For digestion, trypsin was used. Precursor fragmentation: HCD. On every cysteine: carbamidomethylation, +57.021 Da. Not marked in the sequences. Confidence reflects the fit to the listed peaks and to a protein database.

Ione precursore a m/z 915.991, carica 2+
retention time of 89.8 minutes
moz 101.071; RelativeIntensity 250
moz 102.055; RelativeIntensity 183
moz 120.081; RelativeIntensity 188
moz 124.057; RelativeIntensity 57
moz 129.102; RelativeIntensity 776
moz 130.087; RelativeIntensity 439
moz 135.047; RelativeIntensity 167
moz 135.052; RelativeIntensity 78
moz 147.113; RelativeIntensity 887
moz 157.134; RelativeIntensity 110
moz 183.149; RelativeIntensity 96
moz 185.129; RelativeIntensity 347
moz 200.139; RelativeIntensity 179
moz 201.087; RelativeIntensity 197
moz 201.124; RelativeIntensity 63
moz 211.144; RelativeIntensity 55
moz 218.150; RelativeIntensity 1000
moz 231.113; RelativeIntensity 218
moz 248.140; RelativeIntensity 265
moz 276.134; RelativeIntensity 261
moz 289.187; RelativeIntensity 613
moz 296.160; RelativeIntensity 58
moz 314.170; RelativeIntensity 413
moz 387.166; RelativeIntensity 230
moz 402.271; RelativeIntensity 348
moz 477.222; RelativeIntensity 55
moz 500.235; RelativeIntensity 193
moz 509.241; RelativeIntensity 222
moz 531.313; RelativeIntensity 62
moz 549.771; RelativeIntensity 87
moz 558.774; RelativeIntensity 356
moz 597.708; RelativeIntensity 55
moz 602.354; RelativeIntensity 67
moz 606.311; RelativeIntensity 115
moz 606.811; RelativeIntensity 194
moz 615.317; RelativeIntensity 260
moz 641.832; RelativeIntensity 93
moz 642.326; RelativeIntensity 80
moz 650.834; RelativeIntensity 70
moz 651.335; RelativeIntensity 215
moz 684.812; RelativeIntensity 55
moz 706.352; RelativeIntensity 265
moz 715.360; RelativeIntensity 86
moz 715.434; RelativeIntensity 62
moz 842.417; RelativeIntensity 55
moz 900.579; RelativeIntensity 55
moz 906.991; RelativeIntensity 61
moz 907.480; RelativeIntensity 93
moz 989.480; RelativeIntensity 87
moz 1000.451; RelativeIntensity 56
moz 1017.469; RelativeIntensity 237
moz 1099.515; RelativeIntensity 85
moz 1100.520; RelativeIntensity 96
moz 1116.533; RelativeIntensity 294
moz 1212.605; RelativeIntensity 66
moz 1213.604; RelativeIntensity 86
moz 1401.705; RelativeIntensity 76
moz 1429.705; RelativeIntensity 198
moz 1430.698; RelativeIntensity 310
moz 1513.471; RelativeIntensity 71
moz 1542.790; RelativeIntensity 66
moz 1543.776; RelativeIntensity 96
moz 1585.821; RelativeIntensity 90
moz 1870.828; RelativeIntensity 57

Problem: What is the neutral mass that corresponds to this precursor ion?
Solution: Take the m/z, subtract 1.00728, multiply what remains by 2, and you get 1829.967 Da.

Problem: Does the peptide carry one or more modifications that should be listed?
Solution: Nope.

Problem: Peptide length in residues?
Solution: It contains 16 residues.

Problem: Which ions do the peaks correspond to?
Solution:
  147.113 y1 +K
  218.150 y2 +A
  289.187 y3 +A
  402.271 y4 +L
  531.313 y5 +E
  602.354 y6 +A
  715.434 y7 +L
  276.134 b2 +QF
  1017.469 b8
  509.241 b8(2+)
  1116.533 b9 +V
  558.774 b9(2+)
  615.317 b10(2+) +L
  650.834 b11(2+) +A
  1429.705 b12 +E
  715.360 b12(2+)
  1542.790 b13 +L
  129.102 y1-H2O
  130.087 y1-NH3
  200.139 y2-H2O
  201.124 y2-NH3
  387.166 b3-NH3
  1000.451 b8-NH3
  500.235 b8-H2O(2+)
  1099.515 b9-NH3
  549.771 b9-H2O(2+)
  1212.605 b10-NH3
  606.311 b10-H2O(2+)
  641.832 b11-H2O(2+)
  642.326 b11-NH3(2+)
  706.352 b12-H2O(2+)
  101.071 a1
  248.140 a2
  989.480 a8
  1401.705 a12
  906.991 parent-H2O(2+)
  907.480 parent-NH3(2+)
  157.134 int LA-CO
  185.129 int LA
  201.087 int AE
  296.160 int LAE-H2O
  314.170 int LAE
  102.055 imm. E
  120.081 imm. F
  1100.520 b9-NH3 M+1
  1213.604 b10-NH3 M+1
  1430.698 b12 M+1

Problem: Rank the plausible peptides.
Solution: QFQAERQEVLAELAAK
Est. probability: 0.99

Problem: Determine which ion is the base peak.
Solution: m/z 218.150 is labelled y2, which refers to the last 2 residues (AK), charge 1+.

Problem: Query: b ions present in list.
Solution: b2, b8, b9, b10, b11, b12 and b13.

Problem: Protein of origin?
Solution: Alanine aminotransferase 1 (Gpt, Q8QZR5), residues 374 to 389.